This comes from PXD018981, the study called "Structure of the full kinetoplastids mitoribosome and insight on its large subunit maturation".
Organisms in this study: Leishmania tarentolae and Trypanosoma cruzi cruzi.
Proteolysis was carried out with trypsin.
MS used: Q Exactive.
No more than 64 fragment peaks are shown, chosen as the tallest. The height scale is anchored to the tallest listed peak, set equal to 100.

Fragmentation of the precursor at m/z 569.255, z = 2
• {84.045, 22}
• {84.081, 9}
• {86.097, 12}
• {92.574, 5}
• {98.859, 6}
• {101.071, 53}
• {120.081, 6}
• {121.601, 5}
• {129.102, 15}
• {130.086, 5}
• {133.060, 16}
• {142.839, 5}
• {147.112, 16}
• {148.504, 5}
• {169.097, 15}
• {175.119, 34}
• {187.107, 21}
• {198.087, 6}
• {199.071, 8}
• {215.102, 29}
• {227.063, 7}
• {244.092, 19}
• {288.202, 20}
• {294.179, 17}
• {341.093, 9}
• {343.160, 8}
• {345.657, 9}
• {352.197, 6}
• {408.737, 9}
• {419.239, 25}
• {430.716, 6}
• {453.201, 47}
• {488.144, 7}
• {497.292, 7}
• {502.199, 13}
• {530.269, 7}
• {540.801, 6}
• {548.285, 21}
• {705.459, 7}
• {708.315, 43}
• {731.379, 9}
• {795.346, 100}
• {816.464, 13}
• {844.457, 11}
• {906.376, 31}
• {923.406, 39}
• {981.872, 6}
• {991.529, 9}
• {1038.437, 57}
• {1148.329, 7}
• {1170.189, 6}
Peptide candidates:
- VDQSC(cam)EMLR | 99%
Modifications: carbamidomethylation on C5
Elemental formula: C44H76N14O17S2
Matched intensity: 68%
Cleavages seen: 8 of 8
Observed mass: 1136.495 Da
Order taken from the database: none
Interpreted peaks: 84.045 (immonium E-18) | 86.097 (immonium L/I) | 101.071 (immonium Q) | 175.119 (y1) | 187.107 (a2) | 215.102 (b2) | 244.092 (int DQ) | 288.202 (y2) | 343.160 (b3) | 345.657 (y5-18^2+) | 419.239 (y3) | 453.201 (y7-18^2+) | 530.269 (y4-18) | 548.285 (y4) | 708.315 (y5) | 795.346 (y6) | 906.376 (y7-17) | 923.406 (y7) | 1038.437 (y8)